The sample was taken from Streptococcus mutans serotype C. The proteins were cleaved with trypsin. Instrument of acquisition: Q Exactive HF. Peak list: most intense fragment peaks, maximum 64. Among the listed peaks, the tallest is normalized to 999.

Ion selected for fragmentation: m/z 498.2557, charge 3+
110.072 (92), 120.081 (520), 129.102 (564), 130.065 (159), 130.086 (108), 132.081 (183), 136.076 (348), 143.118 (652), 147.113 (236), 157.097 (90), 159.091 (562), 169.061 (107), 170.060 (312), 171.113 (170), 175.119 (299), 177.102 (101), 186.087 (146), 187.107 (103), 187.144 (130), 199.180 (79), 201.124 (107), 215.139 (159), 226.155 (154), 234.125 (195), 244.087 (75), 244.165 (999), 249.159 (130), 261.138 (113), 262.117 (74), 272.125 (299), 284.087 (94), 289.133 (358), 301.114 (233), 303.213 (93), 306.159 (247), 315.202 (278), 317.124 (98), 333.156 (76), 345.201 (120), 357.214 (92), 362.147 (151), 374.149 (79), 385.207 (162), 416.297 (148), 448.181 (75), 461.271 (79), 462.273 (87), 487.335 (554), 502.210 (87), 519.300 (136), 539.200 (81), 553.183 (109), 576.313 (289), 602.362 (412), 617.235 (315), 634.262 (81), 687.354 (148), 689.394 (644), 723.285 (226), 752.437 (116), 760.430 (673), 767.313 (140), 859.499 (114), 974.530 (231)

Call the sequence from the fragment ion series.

Neutral mass 1491.745 Da (precursor m/z 498.2557, 3+).

The y series goes from the C-terminus, and its starting value is water plus a proton (19.018):
y1 175.119: +156.101 = R
y2 303.213: +128.094 = K
y3 416.297: +113.084 = L/I
y4 487.335: +71.038 = A
y5 602.362: +115.027 = maybe D
y6 689.394: +87.032 = S
y7 760.430: +71.036 = A
y8 859.499: +99.069 = V
y9 974.530: +115.031 = D
Interval from the last y ion to the full peptide (MH+): 518.22 = a stretch that the mass alone does not identify

These steps get as far as {518.22}DVAS{115.027}ALKR, leaving the gaps open. Leu and Ile weigh the same, so both are written L.

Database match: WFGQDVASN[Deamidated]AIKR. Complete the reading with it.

- WFGQ: calculated 518.228, observed 518.22
- N[Deamidated]: calculated 115.027, observed 115.027
Calculated mass 1491.747 Da; observed 1491.745 Da.

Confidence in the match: 99%
Marked peaks: 175.119 -> y1, 303.213 -> y2, 416.297 -> y3, 487.335 -> y4, 602.362 -> y5, 689.394 -> y6, 345.201 -> y6 2+, 760.430 -> y7, 859.499 -> y8, 974.530 -> y9, 634.262 -> b5, 502.210 -> b4-NH3, 617.235 -> b5-NH3, 306.159 -> a2, 301.114 -> internal GQD, 333.156 -> internal FGQ, 448.181 -> internal FGQD, 120.081 -> immonium F, 159.091 -> immonium W